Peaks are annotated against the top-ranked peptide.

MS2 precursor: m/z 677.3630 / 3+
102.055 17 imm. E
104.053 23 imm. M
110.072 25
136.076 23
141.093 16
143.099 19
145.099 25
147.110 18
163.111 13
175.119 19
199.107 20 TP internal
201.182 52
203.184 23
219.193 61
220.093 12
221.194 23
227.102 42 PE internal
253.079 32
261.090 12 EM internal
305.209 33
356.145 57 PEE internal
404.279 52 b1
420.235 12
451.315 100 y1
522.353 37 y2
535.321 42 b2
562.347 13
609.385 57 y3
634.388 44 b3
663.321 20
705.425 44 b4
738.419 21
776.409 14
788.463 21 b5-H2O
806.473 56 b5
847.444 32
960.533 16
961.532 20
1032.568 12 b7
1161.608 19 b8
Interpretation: [iTRAQ8plex]-VMVATPEEMESAK[iTRAQ8plex] [99%]
Chemical formula: C73[13C]14H148N20[15N]2O28S2
Theoretical neutral mass: 2029.0685 Da
Error: -0.7 ppm
Intensity explained: 55%
From protein: NADH dehydrogenase [ubiquinone] 1 beta subcomplex subunit 7 (C7M84_013640, A0A3R7PJ66)
Species: Penaeus vannamei

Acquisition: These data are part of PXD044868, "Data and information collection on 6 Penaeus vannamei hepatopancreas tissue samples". The biological material was derived from Penaeus vannamei. Sample details: material: hepatopancreas; treatment: white spot syndrome virus infection; time: 12 h post infection. Proteolytic enzyme: trypsin. The experiment used Q Exactive HF as its mass spectrometer.